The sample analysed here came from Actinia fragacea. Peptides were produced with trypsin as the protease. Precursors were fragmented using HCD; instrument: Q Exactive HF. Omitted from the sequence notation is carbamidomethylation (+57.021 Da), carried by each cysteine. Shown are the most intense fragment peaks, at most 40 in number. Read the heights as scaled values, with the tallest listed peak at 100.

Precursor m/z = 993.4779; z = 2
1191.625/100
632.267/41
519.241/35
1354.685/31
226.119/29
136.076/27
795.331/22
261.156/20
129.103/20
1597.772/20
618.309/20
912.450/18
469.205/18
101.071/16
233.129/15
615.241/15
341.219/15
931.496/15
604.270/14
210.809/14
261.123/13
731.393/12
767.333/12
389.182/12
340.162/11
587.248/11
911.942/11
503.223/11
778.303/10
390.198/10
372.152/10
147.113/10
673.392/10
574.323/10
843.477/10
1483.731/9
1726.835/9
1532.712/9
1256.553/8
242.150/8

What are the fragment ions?
  101.071 imm(Q)
  129.103 y1-H2O+
  136.076 imm(Y)
  147.113 y1+
  226.119 internal-PQ
  233.129 a2+
  261.123 b2+
  261.156 y2+
  340.162 internal-PQN
  372.152 b3-NH3+
  389.182 b3+
  390.198 y3+
  469.205 internal-PQNE
  503.223 b4+
  519.241 y4+
  574.323 internal-PYSLL
  604.270 a5+
  615.241 b5-NH3+
  618.309 y5+
  632.267 b5+
  673.392 internal-PYSLLV
  731.393 y6+
  767.333 a6+
  778.303 b6-NH3+
  795.331 b6+
  911.942 y15++
  912.450 y15++ 13C
  1191.625 y10+
  1354.685 y11+
  1483.731 y12+
  1597.772 y13+

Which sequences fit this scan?
YPQNEYPYSLLVEENK, firm

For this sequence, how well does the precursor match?
A theoretical m/z of 993.4782 puts the error at -0.3 ppm.

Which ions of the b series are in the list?
b2, b3, b4, b5 and b6.

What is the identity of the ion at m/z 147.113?
m/z 147.113 is labelled y1+, which refers to the last residue (K), charge 1+.

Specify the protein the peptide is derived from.
Uncharacterized protein YMR196W-like isoform X1 (LOC116293963, A0A6P8HXD4, Actinia tenebrosa), residues 174 to 189 (shared; other genes: 1).